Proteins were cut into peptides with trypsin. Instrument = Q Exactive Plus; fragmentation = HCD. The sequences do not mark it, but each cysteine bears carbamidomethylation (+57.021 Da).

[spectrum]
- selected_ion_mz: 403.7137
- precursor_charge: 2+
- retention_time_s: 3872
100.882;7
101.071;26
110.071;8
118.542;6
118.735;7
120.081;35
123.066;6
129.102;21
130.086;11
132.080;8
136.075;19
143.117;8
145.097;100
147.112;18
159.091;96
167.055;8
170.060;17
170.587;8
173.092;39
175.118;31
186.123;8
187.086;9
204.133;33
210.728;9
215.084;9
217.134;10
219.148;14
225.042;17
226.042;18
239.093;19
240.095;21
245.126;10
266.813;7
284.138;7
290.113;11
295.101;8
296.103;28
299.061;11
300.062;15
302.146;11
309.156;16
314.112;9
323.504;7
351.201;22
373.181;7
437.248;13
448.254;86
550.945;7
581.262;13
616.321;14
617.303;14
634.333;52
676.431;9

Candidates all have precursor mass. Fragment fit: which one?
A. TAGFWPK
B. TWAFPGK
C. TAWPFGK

Best fit: C

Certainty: 0.98
Labelled peaks: [(147.112, "y1"), (204.133, "y2"), (351.201, "y3"), (448.254, "y4"), (634.333, "y5"), (173.092, "b2"), (129.102, "y1-H2O"), (130.086, "y1-NH3"), (186.123, "y2-H2O"), (617.303, "y5-NH3"), (309.156, "y5-NH3++"), (145.097, "a2"), (217.134, "internal-PF-CO"), (245.126, "internal-PF"), (284.138, "internal-WP"), (302.146, "internal-PFG"), (120.081, "imm F"), (159.091, "imm W")]